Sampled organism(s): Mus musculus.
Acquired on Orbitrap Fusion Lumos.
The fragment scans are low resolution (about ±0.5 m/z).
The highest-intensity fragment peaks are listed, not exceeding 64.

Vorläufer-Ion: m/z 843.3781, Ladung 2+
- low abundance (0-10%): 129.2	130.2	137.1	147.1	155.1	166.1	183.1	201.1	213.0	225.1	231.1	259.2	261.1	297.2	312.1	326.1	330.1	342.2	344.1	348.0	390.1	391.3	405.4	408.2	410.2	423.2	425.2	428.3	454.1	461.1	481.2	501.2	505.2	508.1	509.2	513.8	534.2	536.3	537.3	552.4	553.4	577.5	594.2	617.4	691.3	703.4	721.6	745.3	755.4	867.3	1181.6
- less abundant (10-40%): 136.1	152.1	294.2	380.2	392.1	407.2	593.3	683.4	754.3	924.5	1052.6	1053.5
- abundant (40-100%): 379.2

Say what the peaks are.
147.1 y1; 423.2 y3; 552.4 y4; 683.4 y5; 754.3 y6; 867.3 y7; 924.5 y8; 1052.6 y10; 1181.6 y11; 225.1 b2; 392.1 b3; 505.2 b4; 691.3 b6; 129.2 y1-H2O; 405.4 y3-H2O; 534.2 y4-H2O; 407.2 b4-H3PO4; 536.3 b5-H3PO4; 617.4 b5-NH3; 593.3 b6-H3PO4; 745.3 b7-NH3; 721.6 b8-H3PO4; 294.2 y2 or b3-H3PO4; 408.2 b4-H3PO4 iso1; 553.4 y4 iso1; 594.2 b6-H3PO4 iso1; 755.4 y6 iso1; 1053.5 y10 iso1

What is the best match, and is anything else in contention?
(pyro)-QLS(ph)LEGAGLAMEEFK
Confidence: confident
Other possibilities: -

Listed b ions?
b2, b3, b4 and b6.

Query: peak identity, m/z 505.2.
The ion b4 accounts for m/z 505.2: the first 4 residues (QLSL), charge 1+.